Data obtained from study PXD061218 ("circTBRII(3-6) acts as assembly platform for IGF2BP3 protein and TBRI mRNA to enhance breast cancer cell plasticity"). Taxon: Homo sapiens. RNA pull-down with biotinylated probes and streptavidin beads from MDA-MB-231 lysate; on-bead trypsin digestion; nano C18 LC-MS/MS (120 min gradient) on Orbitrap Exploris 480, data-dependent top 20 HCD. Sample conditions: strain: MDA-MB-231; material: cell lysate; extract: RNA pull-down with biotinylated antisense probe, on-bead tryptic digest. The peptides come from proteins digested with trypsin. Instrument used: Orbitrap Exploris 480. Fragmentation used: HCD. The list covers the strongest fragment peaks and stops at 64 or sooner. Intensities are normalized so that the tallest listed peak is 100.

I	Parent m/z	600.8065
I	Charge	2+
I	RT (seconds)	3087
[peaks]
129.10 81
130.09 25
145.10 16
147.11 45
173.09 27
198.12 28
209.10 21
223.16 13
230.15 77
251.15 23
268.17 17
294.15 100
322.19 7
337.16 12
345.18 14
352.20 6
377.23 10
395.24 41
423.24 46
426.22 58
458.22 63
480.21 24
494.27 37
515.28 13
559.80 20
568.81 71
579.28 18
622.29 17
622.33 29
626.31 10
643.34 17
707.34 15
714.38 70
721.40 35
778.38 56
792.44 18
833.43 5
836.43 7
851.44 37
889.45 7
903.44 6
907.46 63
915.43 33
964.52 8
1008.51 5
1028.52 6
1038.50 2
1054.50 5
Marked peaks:
147.11 y1+
294.15 y2+
480.21 y4+
579.28 y5+
707.34 y6+
778.38 y7+
915.43 y8+
458.22 y8++
1028.52 y9+
173.09 b2+
423.24 b4+
494.27 b5+
622.33 b6+
721.40 b7+
792.44 b8+
907.46 b9+
1054.50 b10+
129.10 y1-H2O+
130.09 y1-NH3+
230.15 y2-CH4SO+
345.18 y3-CH4SO+
515.28 y5-CH4SO+
643.34 y6-CH4SO+
714.38 y7-CH4SO+
851.44 y8-CH4SO+
426.22 y8-CH4SO++
964.52 y9-CH4SO+
268.17 b3-H2O+
352.20 b7-H2O++
889.45 b9-H2O+
145.10 a2+
395.24 a4+
568.81 precursor-CH4SO++
209.10 internal HA
223.16 internal LH-CO
251.15 internal LH
322.19 internal LHA
337.16 internal HAQ
Top hit: ATLHAQVADM(+15.99)K
P(correct): 99%
Mods: oxidation on M10
Theoretical neutral mass: 1199.5969 Da
Precursor mass error: +1.3 ppm
Intensity explained: 92%
Bond coverage: 9 of 10
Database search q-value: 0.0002
Protein match: Myosin-9 (MYH9, P35579)
Precursor neutral mass: 1199.598 Da
Residues the ladder does not order: A1-T2